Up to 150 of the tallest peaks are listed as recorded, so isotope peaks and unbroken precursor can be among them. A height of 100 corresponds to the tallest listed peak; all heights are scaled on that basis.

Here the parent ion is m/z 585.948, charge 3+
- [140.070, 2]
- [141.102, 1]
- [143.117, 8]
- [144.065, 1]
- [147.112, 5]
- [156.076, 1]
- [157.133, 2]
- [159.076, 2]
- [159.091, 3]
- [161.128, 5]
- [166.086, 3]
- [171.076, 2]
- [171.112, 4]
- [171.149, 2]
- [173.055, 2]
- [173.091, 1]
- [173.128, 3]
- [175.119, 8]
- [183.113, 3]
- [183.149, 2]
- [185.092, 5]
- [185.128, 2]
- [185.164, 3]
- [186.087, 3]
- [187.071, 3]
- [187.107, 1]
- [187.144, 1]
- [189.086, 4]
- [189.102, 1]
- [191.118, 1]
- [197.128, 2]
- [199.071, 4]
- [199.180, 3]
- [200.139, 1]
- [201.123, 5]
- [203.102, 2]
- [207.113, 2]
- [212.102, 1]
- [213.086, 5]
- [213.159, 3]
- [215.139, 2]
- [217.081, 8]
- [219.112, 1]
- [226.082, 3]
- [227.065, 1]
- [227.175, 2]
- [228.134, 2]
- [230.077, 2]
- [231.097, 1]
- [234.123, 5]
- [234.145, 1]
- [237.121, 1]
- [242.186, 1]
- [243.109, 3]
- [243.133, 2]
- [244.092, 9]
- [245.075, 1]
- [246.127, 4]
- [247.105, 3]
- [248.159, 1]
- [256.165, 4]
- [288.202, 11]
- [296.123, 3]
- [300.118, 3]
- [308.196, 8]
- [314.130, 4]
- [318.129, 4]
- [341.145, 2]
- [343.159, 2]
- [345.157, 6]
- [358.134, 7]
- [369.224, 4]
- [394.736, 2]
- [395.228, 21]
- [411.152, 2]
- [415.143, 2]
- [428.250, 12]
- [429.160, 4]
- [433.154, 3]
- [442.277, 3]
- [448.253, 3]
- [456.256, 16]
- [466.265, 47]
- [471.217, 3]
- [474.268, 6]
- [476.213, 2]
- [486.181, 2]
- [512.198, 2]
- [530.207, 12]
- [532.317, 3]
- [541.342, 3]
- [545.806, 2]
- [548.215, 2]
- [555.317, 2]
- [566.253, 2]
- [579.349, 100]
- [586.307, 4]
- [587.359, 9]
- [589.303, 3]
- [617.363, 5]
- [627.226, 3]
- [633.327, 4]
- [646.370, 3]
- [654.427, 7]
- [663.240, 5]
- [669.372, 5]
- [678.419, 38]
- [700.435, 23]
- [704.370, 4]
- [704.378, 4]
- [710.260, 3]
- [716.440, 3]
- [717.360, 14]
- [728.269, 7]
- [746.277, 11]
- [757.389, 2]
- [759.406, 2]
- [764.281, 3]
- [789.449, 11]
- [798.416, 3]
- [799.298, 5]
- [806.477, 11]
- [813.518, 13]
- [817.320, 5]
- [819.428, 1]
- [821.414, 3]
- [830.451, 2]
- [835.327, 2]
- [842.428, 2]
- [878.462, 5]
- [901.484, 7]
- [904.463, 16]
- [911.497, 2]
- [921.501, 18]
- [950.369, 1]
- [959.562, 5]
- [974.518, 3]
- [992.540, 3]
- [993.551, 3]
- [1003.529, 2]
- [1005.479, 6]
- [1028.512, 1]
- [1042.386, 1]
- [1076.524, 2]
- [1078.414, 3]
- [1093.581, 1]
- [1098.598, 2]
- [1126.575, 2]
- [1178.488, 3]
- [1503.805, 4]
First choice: none found
Precursor neutral mass: 1754.822 Da

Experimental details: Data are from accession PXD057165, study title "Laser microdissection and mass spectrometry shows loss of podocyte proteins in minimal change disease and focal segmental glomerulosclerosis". The material is from Homo sapiens. Sample conditions: material: kidney glomeruli (laser-microdissected, FFPE biopsy); clinical group: membranous nephropathy. Protease for the digest: trypsin. Mass spectrometer used: Q Exactive.